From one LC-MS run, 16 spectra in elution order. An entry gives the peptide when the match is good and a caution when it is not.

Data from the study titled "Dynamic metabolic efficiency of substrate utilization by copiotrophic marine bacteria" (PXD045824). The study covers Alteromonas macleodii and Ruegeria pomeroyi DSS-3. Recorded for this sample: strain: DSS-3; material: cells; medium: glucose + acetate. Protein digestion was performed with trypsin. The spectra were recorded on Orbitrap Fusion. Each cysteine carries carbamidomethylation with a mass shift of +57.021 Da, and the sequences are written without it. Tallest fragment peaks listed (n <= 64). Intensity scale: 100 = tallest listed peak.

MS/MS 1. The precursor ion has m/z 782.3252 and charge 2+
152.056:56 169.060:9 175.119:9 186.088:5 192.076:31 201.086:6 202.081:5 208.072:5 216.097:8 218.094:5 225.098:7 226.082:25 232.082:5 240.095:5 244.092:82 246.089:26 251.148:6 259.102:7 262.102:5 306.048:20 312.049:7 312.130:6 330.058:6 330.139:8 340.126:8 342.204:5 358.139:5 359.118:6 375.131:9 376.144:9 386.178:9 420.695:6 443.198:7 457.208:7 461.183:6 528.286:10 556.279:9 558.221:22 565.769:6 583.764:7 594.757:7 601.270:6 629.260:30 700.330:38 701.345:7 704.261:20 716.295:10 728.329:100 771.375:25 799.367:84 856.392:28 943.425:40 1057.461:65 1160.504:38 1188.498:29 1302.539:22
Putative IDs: {"GDNRDAVAGSNMNEGG": 0.99}
Theoretical neutral mass: 1562.6379 Da
Protein: Outer membrane porin (SPO3430, Q5LMY2)
Residues: 284-299
Residues the ladder does not order: G1-R4
Annotation:
m/z 728.329: b7
m/z 799.367: b8
m/z 244.092: y3-H2O
m/z 1057.461: b11
m/z 943.425: b10
m/z 1160.504: a12
m/z 700.330: a7
m/z 629.260: b6
m/z 1188.498: b12
m/z 856.392: b9
m/z 246.089: internal NM
m/z 771.375: a8
m/z 558.221: b5
m/z 1302.539: b13
m/z 716.295: b14^2
m/z 386.178: internal DNR
m/z 376.144: y4
m/z 375.131: internal MNE
m/z 330.139: internal AGSN
m/z 216.097: internal AGS
m/z 594.757: b12^2
m/z 443.198: b4
m/z 259.102: a3
m/z 601.270: a6
m/z 359.118: y4-NH3
m/z 358.139: y4-H2O
m/z 202.081: internal SN
m/z 262.102: y3
m/z 218.094: internal NM-CO

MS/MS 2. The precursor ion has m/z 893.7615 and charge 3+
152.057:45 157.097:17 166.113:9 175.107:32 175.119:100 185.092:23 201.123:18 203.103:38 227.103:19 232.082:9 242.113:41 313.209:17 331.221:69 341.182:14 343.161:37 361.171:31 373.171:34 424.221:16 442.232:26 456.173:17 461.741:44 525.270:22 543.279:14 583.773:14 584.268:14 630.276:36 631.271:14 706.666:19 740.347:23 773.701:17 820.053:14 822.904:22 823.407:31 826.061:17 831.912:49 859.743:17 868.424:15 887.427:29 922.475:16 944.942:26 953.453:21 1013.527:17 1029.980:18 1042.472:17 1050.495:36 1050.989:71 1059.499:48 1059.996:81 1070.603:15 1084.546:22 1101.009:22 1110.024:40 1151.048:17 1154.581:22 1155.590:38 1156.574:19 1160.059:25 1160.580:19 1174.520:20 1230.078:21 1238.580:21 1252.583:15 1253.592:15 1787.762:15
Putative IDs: {"TTGTVTPDQDKPRDEDAYELDRR isolated at M+1": 0.90}
Theoretical neutral mass: 2677.2580 Da
Protein: Magnesium transporter MgtE (mgtE, Q5LP93)
Residues: 2-24
Residues the ladder does not order: G3-T4, P7-D8, Q9-D10, K11-D14, E15-D16, A17-D21
Annotation:
m/z 175.119: y1
m/z 1059.996: y17^2 iso1
m/z 1050.989: y17-NH3^2
m/z 331.221: y2
m/z 831.912: y13^2
m/z 1059.499: y17^2
m/z 461.741: y7^2
m/z 242.113: b3-H2O
m/z 1110.024: y18^2
m/z 203.103: b2
m/z 343.161: b4-H2O
m/z 1050.495: y17-H2O^2
m/z 175.107: a2
m/z 823.407: y13-NH3^2
m/z 361.171: b4
m/z 887.427: parent-H2O^3
m/z 944.942: y15-NH3^2
m/z 442.232: b5-H2O
m/z 185.092: b2-H2O
m/z 822.904: y13-H2O^2
m/z 1101.009: y18-H2O^2
m/z 1230.078: y21-NH3^2
m/z 1238.580: y21^2
m/z 953.453: y15^2
m/z 1174.520: b21^2
m/z 201.123: internal TV
m/z 456.173: internal PDQD
m/z 826.061: y21^3
m/z 1151.048: y19-NH3^2
m/z 313.209: y2-H2O
m/z 859.743: y22^3
m/z 922.475: y7
m/z 1252.583: b22^2
m/z 543.279: b6-H2O
m/z 341.182: internal DKP
m/z 583.773: y9^2
m/z 584.268: internal PDQDK
m/z 166.113: y2^2

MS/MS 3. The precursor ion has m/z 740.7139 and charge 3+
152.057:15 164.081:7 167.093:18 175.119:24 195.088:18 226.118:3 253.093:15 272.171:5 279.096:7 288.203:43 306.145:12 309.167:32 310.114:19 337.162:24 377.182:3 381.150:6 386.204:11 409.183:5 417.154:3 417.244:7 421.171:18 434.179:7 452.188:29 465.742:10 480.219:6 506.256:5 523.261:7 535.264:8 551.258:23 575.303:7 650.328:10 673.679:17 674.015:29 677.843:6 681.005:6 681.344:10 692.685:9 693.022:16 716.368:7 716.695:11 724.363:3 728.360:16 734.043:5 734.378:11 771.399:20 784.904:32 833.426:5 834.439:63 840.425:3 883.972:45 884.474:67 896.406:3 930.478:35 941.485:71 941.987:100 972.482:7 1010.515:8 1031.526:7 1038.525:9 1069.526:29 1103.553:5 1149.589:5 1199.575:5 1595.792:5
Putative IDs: {"AAGHDVVLTREPGGSPGAEEIR isolated at M+2": 0.99}
Theoretical neutral mass: 2217.1138 Da
Protein: Thymidylate kinase (tmk, Q5LPV9)
Residues: 31-52
Residues the ladder does not order: R10-E11, G13-S15, P16-G17, A18-E19
Annotation:
m/z 941.987: y18^2 iso1
m/z 941.485: y18^2
m/z 884.474: y17^2 iso1
m/z 834.439: y16^2
m/z 883.972: y17^2
m/z 288.203: y2
m/z 309.167: y5^2
m/z 784.904: y15^2
m/z 452.188: b5
m/z 674.015: y19^3 iso1
m/z 1069.526: y11
m/z 175.119: y1
m/z 337.162: b4
m/z 551.258: b6
m/z 771.399: y7
m/z 310.114: internal GHD
m/z 167.093: internal GH-CO
m/z 195.088: internal GH
m/z 673.679: y19^3
m/z 728.360: y14^2
m/z 693.022: y20^3 iso1
m/z 253.093: internal HD
m/z 734.378: parent-H2O^3 iso1
m/z 386.204: y7^2
m/z 650.328: b7
m/z 692.685: y20^3
m/z 1038.525: y20^2
m/z 535.264: y11^2
m/z 716.368: y21^3
m/z 575.303: b11^2
m/z 523.261: a6
m/z 434.179: b5-H2O
m/z 972.482: y10
m/z 417.244: y3
m/z 677.843: y13^2
m/z 381.150: internal AGHD
m/z 734.043: parent-H2O^3
m/z 409.183: internal GHDV
m/z 840.425: y8-H2O
m/z 226.118: internal PGA
m/z 724.363: b15^2

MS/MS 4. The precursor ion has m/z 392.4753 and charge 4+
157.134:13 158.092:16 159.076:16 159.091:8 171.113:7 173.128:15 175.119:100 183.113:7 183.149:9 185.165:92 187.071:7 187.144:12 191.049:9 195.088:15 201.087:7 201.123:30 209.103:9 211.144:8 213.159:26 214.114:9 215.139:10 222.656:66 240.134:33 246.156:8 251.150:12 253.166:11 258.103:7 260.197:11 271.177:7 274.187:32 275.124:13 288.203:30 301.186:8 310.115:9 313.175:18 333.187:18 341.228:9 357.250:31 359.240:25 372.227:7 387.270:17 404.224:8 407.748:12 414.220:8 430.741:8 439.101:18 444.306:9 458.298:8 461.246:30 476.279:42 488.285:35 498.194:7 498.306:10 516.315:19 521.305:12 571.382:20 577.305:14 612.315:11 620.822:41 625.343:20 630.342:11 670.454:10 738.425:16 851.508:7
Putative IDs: {"IVLSSDHAAIDLRR isolated at M+1": 0.99}
Theoretical neutral mass: 1564.8685 Da
Protein: Ribose 5-phosphate isomerase B (rpiB, Q5LNM3)
Residues: 7-20
Residues the ladder does not order: I1-V2, S5-D6, A9-D11, L12-R13
Annotation:
m/z 175.119: y1
m/z 185.165: a2
m/z 222.656: y3^2
m/z 476.279: y8^2
m/z 620.822: y11^2
m/z 213.159: b2
m/z 158.092: y1-NH3
m/z 577.305: y10^2
m/z 407.748: y7^2
m/z 612.315: y11-NH3^2
m/z 498.306: internal IDLR
m/z 444.306: y3
m/z 414.220: y11^3
m/z 372.227: y6^2

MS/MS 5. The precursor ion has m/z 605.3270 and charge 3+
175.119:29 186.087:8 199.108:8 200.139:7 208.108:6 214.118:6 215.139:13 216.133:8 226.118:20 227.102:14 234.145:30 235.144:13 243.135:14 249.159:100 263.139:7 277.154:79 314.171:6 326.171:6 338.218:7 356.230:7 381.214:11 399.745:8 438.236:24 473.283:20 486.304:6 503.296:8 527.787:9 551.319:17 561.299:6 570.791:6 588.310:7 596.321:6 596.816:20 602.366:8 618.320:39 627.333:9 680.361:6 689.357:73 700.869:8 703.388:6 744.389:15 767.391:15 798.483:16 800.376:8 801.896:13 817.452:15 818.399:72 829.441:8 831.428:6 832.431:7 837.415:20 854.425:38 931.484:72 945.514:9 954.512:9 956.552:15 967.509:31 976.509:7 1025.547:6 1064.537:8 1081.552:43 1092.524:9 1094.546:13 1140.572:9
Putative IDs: {"ANPEVNMVSAPVVAKER isolated at M+3": 0.65}
Annotation:
m/z 175.119: y1
m/z 798.483: y7
m/z 956.552: y9
m/z 1092.524: b11-H2O
m/z 399.745: y7^2
m/z 503.296: y4
m/z 602.366: y5
m/z 186.087: b2

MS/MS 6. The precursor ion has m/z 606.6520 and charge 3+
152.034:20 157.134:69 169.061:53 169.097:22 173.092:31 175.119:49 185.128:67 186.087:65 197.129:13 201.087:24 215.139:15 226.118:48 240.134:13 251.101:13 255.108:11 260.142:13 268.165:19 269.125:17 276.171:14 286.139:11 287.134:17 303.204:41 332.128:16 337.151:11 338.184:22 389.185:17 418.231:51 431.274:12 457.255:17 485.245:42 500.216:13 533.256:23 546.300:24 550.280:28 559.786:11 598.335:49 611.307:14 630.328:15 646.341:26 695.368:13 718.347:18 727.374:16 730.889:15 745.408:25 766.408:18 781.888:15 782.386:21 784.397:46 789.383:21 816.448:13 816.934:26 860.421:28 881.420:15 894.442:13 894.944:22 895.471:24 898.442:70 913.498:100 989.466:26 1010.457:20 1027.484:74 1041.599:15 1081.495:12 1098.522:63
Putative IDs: {"GQTAANSFKPAVLDN(deam)GVK": 0.99}
Theoretical neutral mass: 1816.9319 Da
Protein: Elongation factor P (efp, Q5LU15)
Residues: 144-161
Residues the ladder does not order: G1-Q2, N6-F8, G16-K18
Annotation:
m/z 913.498: y9
m/z 186.087: b2
m/z 169.061: b2-NH3
m/z 418.231: y4
m/z 303.204: y3
m/z 646.341: y6
m/z 816.934: y16^2
m/z 745.408: y7
m/z 533.256: y5
m/z 268.165: internal PAV
m/z 766.408: y15^2
m/z 269.125: b3-H2O
m/z 457.255: y9^2
m/z 287.134: b3
m/z 730.889: y14^2
m/z 1041.599: y10
m/z 611.307: internal PAVLDN(deam)
m/z 695.368: y13^2
m/z 816.448: y8

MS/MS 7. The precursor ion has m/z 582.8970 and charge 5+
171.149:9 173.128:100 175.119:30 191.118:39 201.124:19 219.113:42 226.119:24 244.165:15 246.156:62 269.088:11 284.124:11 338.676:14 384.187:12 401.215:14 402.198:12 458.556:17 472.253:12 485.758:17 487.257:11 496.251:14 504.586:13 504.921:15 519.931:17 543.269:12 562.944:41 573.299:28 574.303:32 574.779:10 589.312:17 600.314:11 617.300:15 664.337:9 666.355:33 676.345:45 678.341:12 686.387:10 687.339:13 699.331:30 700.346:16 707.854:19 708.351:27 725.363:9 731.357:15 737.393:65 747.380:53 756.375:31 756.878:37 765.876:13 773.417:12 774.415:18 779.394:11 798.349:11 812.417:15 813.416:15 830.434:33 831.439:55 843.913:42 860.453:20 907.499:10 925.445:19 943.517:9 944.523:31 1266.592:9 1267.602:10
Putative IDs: {"SIPQSGGGPIERHEQLAEYLASGCKPK isolated at M+1": 0.60}
Annotation:
m/z 173.128: a2
m/z 747.380: y7
m/z 676.345: y6
m/z 226.119: y6^3
m/z 201.124: b2
m/z 589.312: y5
m/z 244.165: y2
m/z 338.676: y6^2

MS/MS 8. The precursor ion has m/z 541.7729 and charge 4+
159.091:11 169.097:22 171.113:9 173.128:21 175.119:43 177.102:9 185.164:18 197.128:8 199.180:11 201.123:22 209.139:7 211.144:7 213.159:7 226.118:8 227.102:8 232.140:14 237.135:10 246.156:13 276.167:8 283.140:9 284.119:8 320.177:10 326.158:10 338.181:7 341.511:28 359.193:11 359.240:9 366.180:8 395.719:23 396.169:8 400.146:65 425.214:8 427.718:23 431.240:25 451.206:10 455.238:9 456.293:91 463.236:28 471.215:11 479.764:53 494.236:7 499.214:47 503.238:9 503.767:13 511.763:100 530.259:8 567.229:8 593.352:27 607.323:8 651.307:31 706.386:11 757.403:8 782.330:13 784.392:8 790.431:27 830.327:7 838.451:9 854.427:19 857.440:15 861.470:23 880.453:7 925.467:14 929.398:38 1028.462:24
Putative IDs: {"MMHVPEGFVIPAGGM(ox)HPLAR isolated at M+1": 0.99}
Theoretical neutral mass: 2162.0587 Da
Protein: Copper-binding protein (SPO0976, Q5LUS7)
Residues: 85-104
Residues the ladder does not order: M1-H3, P5-G7, G13-M15
Annotation:
m/z 511.763: y10^2
m/z 456.293: y4
m/z 400.146: b3
m/z 479.764: y10-CH4SO^2
m/z 499.214: b4
m/z 175.119: y1
m/z 929.398: b8
m/z 463.236: y9^2
m/z 341.511: y10^3
m/z 790.431: y8-CH4SO
m/z 593.352: y5
m/z 431.240: y9-CH4SO^2
m/z 1028.462: b9
m/z 861.470: y9-CH4SO
m/z 395.719: y8-CH4SO^2
m/z 427.718: y8^2
m/z 169.097: internal PA
m/z 854.427: y8
m/z 185.164: internal VI-CO
m/z 925.467: y9
m/z 246.156: y2
m/z 782.330: b7
m/z 237.135: internal HV
m/z 283.140: internal PAGG
m/z 359.240: y3
m/z 197.128: internal VP
m/z 227.102: internal PE
m/z 530.259: internal PEGFV
m/z 226.118: internal PAG
m/z 567.229: internal PAGGM(ox)H
m/z 209.139: internal HV-CO
m/z 213.159: internal VI
m/z 211.144: internal IP

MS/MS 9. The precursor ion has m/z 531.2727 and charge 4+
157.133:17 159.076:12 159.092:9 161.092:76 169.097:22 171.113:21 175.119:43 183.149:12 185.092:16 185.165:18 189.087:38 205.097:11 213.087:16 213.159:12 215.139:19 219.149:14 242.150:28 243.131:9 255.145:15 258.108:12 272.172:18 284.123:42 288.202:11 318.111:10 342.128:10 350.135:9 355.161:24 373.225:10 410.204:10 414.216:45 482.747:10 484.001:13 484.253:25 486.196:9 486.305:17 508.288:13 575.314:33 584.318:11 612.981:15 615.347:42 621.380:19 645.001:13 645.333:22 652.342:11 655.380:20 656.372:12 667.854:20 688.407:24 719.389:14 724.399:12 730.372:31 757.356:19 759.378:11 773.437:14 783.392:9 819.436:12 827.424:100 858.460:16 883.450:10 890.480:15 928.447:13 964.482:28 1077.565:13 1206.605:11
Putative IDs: {"TSPADAMLKEIHPDELTPR isolated at M+1": 0.99}
Theoretical neutral mass: 2120.0572 Da
Protein: DNA mismatch repair protein MutS (mutS, Q5LWH0)
Residues: 845-863
Residues the ladder does not order: T1-S2, P3-M7
Annotation:
m/z 827.424: y7
m/z 161.092: a2
m/z 414.216: y7^2
m/z 175.119: y1
m/z 284.123: internal PAD
m/z 615.347: y5
m/z 189.087: b2
m/z 730.372: y6
m/z 964.482: y8
m/z 484.253: y17^4 iso1
m/z 355.161: internal PADA
m/z 169.097: internal PA
m/z 645.333: y17^3 iso1
m/z 667.854: y11^2
m/z 215.139: internal LT
m/z 272.172: y2
m/z 486.305: y4
m/z 185.092: internal SP
m/z 213.087: internal PD
m/z 255.145: y2-NH3
m/z 508.288: internal KEIH
m/z 484.001: y17^4
m/z 645.001: y17^3
m/z 1077.565: y9
m/z 258.108: internal ADA
m/z 724.399: y12^2
m/z 1206.605: y10
m/z 318.111: internal DAM
m/z 373.225: y3
m/z 482.747: y8^2
m/z 342.128: internal PDE

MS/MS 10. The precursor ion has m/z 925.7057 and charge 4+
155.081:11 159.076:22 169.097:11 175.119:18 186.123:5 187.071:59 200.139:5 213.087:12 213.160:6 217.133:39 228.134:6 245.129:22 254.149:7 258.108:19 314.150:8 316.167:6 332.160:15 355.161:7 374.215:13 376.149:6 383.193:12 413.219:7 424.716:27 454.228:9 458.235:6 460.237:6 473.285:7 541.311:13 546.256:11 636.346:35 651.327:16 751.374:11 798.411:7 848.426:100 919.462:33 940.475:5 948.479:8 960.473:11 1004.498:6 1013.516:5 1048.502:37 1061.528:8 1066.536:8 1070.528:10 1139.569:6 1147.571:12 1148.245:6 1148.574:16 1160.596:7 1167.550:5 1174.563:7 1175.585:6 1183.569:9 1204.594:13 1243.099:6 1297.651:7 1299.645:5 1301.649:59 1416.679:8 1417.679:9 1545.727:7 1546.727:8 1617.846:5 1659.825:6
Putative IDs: {"GEAPFSVDANLLHTSSEGKVLEDPGVEAPDYVAQR isolated at M+2": 0.85}
Theoretical neutral mass: 3696.7907 Da
Protein: Argininosuccinate synthase (argG, Q5LWG3)
Residues: 176-210
Residues the ladder does not order: G1-E2, F5-L21, A33-Q34
Annotation:
m/z 848.426: y7
m/z 1301.649: y12
m/z 187.071: b2
m/z 217.133: internal PF-CO
m/z 1048.502: y9
m/z 636.346: y5
m/z 919.462: y8
m/z 424.716: y7^2
m/z 245.129: internal PF
m/z 159.076: a2
m/z 258.108: b3
m/z 175.119: y1
m/z 651.327: y12^2
m/z 1148.574: y10 iso1
m/z 332.160: internal PFS
m/z 374.215: y3
m/z 1204.594: y11
m/z 213.087: internal DP
m/z 383.193: internal PGVE
m/z 1147.571: y10
m/z 546.256: internal PFSVD
m/z 751.374: y6
m/z 155.081: internal PG
m/z 169.097: internal AP
m/z 454.228: internal PGVEA
m/z 1417.679: y13 iso1
m/z 1416.679: y13
m/z 314.150: internal PFS-H2O
m/z 1546.727: y14 iso1
m/z 254.149: internal PGV
m/z 473.285: y4
m/z 1545.727: y14
m/z 355.161: b4
m/z 460.237: y8^2
m/z 376.149: internal PDY
m/z 213.160: internal VL
m/z 228.134: internal NL
m/z 316.167: internal APF
m/z 200.139: internal NL-CO
m/z 186.123: internal GK

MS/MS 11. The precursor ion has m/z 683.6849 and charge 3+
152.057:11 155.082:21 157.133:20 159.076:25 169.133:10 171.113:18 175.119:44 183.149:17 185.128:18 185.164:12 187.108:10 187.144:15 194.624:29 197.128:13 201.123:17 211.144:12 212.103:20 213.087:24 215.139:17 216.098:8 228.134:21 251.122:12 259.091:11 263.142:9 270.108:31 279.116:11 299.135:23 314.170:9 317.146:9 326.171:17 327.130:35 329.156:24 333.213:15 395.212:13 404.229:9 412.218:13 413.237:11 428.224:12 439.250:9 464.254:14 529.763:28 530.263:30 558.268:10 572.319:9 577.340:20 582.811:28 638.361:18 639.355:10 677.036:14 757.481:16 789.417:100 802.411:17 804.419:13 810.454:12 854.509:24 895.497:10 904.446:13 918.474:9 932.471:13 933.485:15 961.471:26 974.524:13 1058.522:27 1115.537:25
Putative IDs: {"SAGTIYGLGLGPGDPDLMSVK isolated at M+1": 0.99}
Theoretical neutral mass: 2047.0296 Da
Protein: Precorrin-2 C20-methyltransferase (cobI, Q5LPI2)
Residues: 2-22
Residues the ladder does not order: S1-A2, I5-L10, P15-D16, S19-K21
Annotation:
m/z 789.417: y7
m/z 327.130: internal GPGD
m/z 270.108: internal PGD
m/z 530.263: y10^2 iso1
m/z 529.763: y10^2
m/z 1058.522: y10
m/z 961.471: y9
m/z 1115.537: y11
m/z 159.076: b2
m/z 299.135: b4-H2O
m/z 228.134: internal GLG
m/z 577.340: y5
m/z 212.103: internal GPG
m/z 326.171: internal PDL
m/z 802.411: b9-H2O
m/z 333.213: y3
m/z 464.254: y4
m/z 904.446: y8
m/z 395.212: y7^2
m/z 412.218: b5-H2O
m/z 558.268: y11^2
m/z 317.146: b4
m/z 216.098: b3

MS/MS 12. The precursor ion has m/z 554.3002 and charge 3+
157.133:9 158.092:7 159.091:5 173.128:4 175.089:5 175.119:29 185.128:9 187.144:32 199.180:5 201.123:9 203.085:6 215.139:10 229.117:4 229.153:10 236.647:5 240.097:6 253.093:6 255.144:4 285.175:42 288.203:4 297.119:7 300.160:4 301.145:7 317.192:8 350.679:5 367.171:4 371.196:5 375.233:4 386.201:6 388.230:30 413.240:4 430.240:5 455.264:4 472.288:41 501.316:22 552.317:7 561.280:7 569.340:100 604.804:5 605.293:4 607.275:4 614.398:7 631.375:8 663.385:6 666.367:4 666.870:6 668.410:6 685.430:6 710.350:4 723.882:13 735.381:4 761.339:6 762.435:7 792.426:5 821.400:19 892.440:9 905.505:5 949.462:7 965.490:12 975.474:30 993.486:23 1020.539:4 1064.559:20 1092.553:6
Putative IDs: {"TLDQLIDATVPPSIR with a sodium ion in place of a proton (+21.982 Da) (unlocalised)": 0.90}
Protein: Glycine dehydrogenase (decarboxylating) (gcvP, Q5LLG8)
Residues: 37-51
Annotation:
m/z 569.340: y5
m/z 285.175: y5^2
m/z 472.288: y4
m/z 187.144: a2
m/z 975.474: b9-H2O
m/z 175.119: y1
m/z 993.486: b9
m/z 1064.559: a10
m/z 821.400: b7
m/z 723.882: y13^2
m/z 965.490: a9
m/z 215.139: b2
m/z 892.440: b8
m/z 201.123: internal TV
m/z 552.317: y5-NH3
m/z 158.092: y1-NH3
m/z 668.410: y6
m/z 1092.553: b10
m/z 666.870: y12^2 iso1
m/z 236.647: y4^2
m/z 375.233: y3
m/z 173.128: internal TV-CO
m/z 666.367: y12^2
m/z 288.203: y2
m/z 229.117: internal LD
m/z 455.264: y4-NH3

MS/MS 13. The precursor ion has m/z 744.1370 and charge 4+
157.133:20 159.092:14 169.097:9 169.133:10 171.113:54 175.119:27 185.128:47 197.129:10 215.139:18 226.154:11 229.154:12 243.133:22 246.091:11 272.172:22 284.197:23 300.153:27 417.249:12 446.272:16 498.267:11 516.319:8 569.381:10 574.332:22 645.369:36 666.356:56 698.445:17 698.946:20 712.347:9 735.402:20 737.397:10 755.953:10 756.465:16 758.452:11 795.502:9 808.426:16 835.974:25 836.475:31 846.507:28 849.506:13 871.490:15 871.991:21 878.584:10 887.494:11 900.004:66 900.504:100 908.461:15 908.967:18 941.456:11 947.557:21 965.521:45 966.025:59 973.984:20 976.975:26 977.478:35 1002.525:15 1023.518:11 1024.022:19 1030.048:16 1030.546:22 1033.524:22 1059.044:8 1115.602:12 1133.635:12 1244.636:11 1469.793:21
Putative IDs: {"HAGFAAGDVDTGLIGRDIDALVAAPAPEPR isolated at M+1": 0.90}
Theoretical neutral mass: 2971.5152 Da
Protein: Methylcrotonyl-CoA carboxylase, alpha subunit (mccA, Q5LPR0)
Residues: 430-459
Residues the ladder does not order: H1-T11, G12-D19, P25-A26, P27-E28
Annotation:
m/z 966.025: y19^2
m/z 666.356: y6
m/z 977.478: b20^2 iso1
m/z 300.153: internal IDA
m/z 175.119: y1
m/z 976.975: b20^2
m/z 284.197: internal GLI
m/z 1033.524: b21^2
m/z 272.172: y2
m/z 871.991: y17-H2O^2
m/z 808.426: y8
m/z 941.456: b19^2
m/z 498.267: y4
m/z 737.397: y7

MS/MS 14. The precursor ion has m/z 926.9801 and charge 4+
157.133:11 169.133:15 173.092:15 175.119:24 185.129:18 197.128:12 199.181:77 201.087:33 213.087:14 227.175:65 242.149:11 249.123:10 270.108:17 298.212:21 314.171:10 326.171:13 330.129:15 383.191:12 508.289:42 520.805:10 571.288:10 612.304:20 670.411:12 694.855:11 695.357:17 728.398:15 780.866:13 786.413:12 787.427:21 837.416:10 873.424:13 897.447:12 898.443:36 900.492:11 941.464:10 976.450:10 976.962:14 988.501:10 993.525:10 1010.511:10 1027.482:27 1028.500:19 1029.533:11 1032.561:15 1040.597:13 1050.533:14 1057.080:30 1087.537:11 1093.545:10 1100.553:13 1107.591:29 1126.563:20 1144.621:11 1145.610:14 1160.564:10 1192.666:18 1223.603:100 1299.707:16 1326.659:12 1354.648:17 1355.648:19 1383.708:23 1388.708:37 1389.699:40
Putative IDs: {"LLAEEGPDILCLQEIKSPVDKMPVEGFADLGYR isolated at M+2": 0.90}
Theoretical neutral mass: 3701.8685 Da
Protein: Exodeoxyribonuclease III, putative (SPO3425, Q5LMY7)
Residues: 23-55
Residues the ladder does not order: E4-L10, C11-S17, P18-K21, P23-V24, G26-D29, L30-Y32
Annotation:
m/z 1223.603: y11
m/z 199.181: a2
m/z 227.175: b2
m/z 508.289: y4
m/z 898.443: y8
m/z 1027.482: y9
m/z 175.119: y1
m/z 298.212: b3
m/z 612.304: y11^2
m/z 1355.648: y12 iso1
m/z 1354.648: y12
m/z 270.108: internal GPD
m/z 330.129: internal AEE
m/z 326.171: internal PDI
m/z 1326.659: y23^2
m/z 383.191: internal GPDI
m/z 897.447: y16^2
m/z 571.288: internal PVDKM
m/z 314.171: internal LAE

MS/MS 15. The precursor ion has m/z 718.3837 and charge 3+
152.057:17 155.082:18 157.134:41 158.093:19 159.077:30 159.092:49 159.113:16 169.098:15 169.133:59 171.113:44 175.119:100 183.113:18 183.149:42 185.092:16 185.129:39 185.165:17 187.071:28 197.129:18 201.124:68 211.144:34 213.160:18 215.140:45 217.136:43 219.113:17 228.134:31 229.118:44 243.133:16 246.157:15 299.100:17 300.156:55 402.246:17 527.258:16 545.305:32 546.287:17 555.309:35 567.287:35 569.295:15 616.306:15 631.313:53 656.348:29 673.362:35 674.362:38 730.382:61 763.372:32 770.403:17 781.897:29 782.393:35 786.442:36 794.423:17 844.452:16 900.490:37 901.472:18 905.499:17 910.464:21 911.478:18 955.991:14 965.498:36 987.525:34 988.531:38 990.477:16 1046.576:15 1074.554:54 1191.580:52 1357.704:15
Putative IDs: {"QPGDGVGLGLAISSGIVNDLGGR isolated at M+1": 0.90}
Theoretical neutral mass: 2151.1284 Da
Protein: C4-dicarboxylate transport sensor protein DctB (SPO1891, Q5LS77)
Residues: 539-561
Residues the ladder does not order: Q1-A11, G15-I16, N18-D19, L20-G22
Annotation:
m/z 175.119: y1
m/z 730.382: y7
m/z 1074.554: y11
m/z 631.313: y6
m/z 988.531: y10 iso1
m/z 900.490: y9
m/z 965.498: b11
m/z 987.525: y10
m/z 763.372: b9-H2O
m/z 228.134: internal GLG
m/z 158.093: y1-NH3
m/z 402.246: y4

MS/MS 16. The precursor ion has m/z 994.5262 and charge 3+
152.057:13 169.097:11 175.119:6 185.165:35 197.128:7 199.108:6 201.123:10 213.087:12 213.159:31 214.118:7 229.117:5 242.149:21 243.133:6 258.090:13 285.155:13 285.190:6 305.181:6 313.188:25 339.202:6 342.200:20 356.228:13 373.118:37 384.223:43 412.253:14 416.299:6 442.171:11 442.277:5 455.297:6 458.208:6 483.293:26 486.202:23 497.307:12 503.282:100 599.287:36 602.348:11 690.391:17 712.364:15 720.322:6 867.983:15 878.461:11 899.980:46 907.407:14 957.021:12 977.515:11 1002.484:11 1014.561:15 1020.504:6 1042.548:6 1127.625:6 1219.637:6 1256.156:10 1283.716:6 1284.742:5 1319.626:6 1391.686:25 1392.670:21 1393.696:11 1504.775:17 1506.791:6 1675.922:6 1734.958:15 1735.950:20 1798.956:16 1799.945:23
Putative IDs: {"VLEEPCDILIPAAM(ox)EGVINLANADRIK isolated at M+1": 0.60}
Annotation:
m/z 899.980: y17^2
m/z 185.165: a2
m/z 213.159: b2
m/z 1799.945: y17 iso1
m/z 1735.950: y17-CH4SO iso1
m/z 342.200: b3
m/z 1504.775: b14-CH4SO
m/z 1798.956: y17
m/z 1734.958: y17-CH4SO
m/z 867.983: y17-CH4SO^2
m/z 1014.561: y9
m/z 416.299: y3